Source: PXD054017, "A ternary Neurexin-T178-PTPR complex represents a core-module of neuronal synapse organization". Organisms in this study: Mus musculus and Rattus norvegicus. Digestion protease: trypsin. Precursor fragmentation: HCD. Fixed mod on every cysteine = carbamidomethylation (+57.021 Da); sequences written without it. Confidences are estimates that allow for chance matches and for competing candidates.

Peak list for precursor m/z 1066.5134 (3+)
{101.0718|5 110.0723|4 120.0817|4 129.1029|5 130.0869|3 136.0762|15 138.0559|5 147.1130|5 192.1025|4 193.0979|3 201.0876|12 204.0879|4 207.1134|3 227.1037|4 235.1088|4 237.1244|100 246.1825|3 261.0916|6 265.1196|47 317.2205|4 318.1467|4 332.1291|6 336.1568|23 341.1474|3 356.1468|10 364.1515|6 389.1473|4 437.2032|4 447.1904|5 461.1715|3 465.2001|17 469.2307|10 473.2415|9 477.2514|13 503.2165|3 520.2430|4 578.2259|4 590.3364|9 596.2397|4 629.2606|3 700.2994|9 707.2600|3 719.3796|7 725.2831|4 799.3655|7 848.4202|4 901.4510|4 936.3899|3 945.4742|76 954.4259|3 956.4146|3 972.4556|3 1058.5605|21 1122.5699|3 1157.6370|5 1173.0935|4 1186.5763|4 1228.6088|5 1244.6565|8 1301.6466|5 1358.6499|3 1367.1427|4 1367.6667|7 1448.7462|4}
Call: TYAEMEQTITLDHSEGFSVLPEELCAVK
Estimated probability: 99%
Mods: only the fixed ones; Molecular formula: C139H217N33O49S2; Precursor mass error: +7.5 ppm; Precursor neutral mass: 3196.518 Da
Peaks accounted for: 147.11 y1 +K; 246.18 y2 +V; 317.22 y3 +A; 477.25 y4 +C; 590.34 y5 +L; 719.38 y6 +E; 848.42 y7 +E; 945.47 y8 +P; 473.24 y8 2+; 1058.56 y9 +L; 1157.64 y10 +V; 1244.66 y11 +S; 1448.75 y13 +GF; 901.45 y16 2+ +HSE; 1122.57 y20 2+; 1173.09 y21 2+ +T; 1301.65 y23 2+ +EQ; 265.12 b2 +TY; 336.16 b3 +A; 465.20 b4 +E; 596.24 b5 +M; 725.28 b6 +E; 129.10 y1-H2O; 130.09 y1-NH3; 1228.61 y22-NH3 2+; 1358.65 y24-NH3 2+; 318.15 b3-H2O; 447.19 b4-H2O; 578.23 b5-H2O; 936.39 b8-H2O; 237.12 a2; 437.20 a4; 201.09 int AE; 207.11 int YA-CO; 227.10 int PE; 235.11 int YA; 261.09 int EM; 332.13 int AEM; 356.15 int PEE; 364.15 int YAE; 461.17 int AEME; 469.23 int LPEE; 629.26 int PEELC; 700.30 int PEELCA; 101.07 immonium Q; 110.07 immonium H; 120.08 immonium F; 136.08 immonium Y